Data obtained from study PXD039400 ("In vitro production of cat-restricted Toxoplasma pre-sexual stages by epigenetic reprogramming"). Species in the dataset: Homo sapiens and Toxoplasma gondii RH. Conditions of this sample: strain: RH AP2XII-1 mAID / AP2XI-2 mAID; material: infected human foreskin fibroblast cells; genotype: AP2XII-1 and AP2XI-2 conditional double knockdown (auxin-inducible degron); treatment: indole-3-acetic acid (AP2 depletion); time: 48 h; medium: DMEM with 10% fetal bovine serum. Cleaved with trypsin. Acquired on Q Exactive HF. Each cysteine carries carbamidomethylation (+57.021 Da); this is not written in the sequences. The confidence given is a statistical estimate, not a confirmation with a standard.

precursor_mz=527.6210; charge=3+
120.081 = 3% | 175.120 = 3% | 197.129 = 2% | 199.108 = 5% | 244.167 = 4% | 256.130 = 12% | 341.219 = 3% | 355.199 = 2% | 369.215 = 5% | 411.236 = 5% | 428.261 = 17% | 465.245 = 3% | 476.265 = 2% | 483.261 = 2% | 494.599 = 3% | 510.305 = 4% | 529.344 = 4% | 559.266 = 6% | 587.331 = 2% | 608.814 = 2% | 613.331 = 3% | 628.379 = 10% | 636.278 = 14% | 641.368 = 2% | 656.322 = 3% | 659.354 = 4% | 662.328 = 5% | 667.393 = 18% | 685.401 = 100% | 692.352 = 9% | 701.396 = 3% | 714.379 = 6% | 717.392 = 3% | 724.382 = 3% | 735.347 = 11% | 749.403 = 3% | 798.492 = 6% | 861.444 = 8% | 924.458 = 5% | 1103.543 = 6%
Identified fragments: 476.27 (y4), 613.33 (y5 +H), 714.38 (y6 +T), 861.44 (y7 +F), 1103.54 (y9 +NQ), 608.81 (y10²⁺ +I), 494.60 (y13³⁺ +PPA), 197.13 (b2 +VP), 120.08 (imm. F)
Peptide: VPPAINQFTHTLDK, highly likely
Calculated monoisotopic mass: 1579.8358 Da; Mass error: +3.4 ppm; Share of listed intensity explained: 12%; Cleavages seen: 8 of 13; Protein's organism: Toxoplasma gondii; Order not shown by the fragments: P3-A4, N6-Q7, T11-K14